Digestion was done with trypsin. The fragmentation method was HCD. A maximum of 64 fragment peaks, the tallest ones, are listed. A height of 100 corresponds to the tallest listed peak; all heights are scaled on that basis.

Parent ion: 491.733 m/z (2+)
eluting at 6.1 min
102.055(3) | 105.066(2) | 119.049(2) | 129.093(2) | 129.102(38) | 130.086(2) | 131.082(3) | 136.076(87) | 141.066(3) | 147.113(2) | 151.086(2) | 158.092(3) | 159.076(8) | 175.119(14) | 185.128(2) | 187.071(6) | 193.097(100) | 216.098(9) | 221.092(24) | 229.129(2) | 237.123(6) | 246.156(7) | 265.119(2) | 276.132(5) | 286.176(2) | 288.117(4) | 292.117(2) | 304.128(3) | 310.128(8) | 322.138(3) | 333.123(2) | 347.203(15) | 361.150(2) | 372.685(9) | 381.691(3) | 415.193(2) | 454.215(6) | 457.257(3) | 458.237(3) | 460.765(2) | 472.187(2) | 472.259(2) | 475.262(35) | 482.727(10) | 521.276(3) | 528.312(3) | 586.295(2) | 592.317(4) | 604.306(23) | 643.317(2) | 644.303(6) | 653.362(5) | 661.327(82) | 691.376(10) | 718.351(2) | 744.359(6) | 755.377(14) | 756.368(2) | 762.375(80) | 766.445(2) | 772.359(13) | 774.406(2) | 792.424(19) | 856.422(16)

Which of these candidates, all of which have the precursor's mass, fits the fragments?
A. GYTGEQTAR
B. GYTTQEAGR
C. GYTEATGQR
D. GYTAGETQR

Answer: A (GYTGEQTAR). b and y ions matched in the spectrum: 10 for A, 6 for B, 6 for C and 6 for D.

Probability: 0.99
Ions assigned:
- 102.055: E immonium
- 131.082: internal TG-CO
- 136.076: Y immonium
- 141.066: internal TG-H2O
- 158.092: y1-NH3
- 159.076: internal TG
- 175.119: y1
- 187.071: internal GE
- 193.097: a2
- 221.092: b2
- 229.129: y2-NH3
- 237.123: internal YT-CO
- 246.156: y2
- 265.119: internal YT
- 288.117: internal TGE
- 304.128: b3-H2O
- 322.138: b3
- 347.203: y3
- 361.150: b4-H2O
- 372.685: y7-H2O 2+
- 381.691: y7 2+
- 454.215: y8-H2O 2+
- 457.257: y4-H2O
- 458.237: y4-NH3
- 475.262: y4
- 482.727: p-H2O 2+
- 586.295: y5-H2O
- 604.306: y5
- 643.317: y6-H2O
- 644.303: y6-NH3
- 661.327: y6
- 744.359: y7-H2O
- 762.375: y7